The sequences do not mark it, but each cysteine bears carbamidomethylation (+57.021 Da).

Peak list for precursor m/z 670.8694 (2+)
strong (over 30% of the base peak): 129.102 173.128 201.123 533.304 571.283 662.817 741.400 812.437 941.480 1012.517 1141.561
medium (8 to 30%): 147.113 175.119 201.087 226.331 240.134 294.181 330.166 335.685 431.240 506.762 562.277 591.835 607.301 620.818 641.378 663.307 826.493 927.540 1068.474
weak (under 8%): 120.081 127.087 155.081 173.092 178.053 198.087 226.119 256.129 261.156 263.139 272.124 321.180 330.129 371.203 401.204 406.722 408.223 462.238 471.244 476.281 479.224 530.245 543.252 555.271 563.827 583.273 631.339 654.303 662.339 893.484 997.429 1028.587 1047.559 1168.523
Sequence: GTGPTTGKPLHFK (90%)
Elemental formula: C61H97N17O17 | Monoisotopic mass: 1339.7248 Da | Mass error: -0.4 ppm | Explained intensity: 18% | Cleavages seen: 8 of 12 | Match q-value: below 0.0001 | Neutral mass: 1339.724 Da
Ions assigned:
mz,ion
129.102,y1-H2O
641.378,y5
826.493,y7
591.835,y11 2+
147.113,y1
294.181,y2
927.540,y8
431.240,y3
1028.587,y9
1047.559,b11
198.087,b3-H2O
120.081,imm(F)

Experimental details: Sampled organism(s): Rattus norvegicus. Recorded for this sample: strain: Brown Norway; material: visual cortex; treatment: orchiectomy. Cleavage enzyme: trypsin. Spectra from Orbitrap Exploris 480.